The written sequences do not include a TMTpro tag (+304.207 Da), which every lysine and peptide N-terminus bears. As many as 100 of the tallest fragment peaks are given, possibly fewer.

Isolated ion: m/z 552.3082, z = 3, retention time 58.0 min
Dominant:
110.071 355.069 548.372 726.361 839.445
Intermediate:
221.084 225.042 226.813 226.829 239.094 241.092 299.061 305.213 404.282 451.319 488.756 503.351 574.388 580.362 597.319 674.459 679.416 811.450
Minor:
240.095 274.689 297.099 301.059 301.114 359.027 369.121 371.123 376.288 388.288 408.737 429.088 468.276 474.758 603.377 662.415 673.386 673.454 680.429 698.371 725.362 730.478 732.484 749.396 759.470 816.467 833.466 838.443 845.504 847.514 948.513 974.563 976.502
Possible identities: {"YEEIHMPK": 0.99}
Modified residues: only the fixed ones | Formula: C63[13C]14H121N13[15N]4O20S | Calculated monoisotopic mass: 1653.9046 Da | Precursor mass error: -1.1 ppm | Specificity: one end was not made by the enzyme | Order not shown by the fragments: none
Peak identities: 451.319 = y1 +K | 548.372 = y2 +P | 274.689 = y2(2+) | 679.416 = y3 +M | 816.467 = y4 +H | 408.737 = y4(2+) | 468.276 = b1 +Y | 597.319 = b2 +E | 726.361 = b3 +E | 839.445 = b4 +I | 976.502 = b5 +H | 488.756 = b5(2+) | 698.371 = a3 | 811.450 = a4 | 948.513 = a5 | 110.071 = immonium H | 305.213 = whole tag

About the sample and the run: Proteolysis was carried out with trypsin. MS instrument: Orbitrap Fusion Lumos.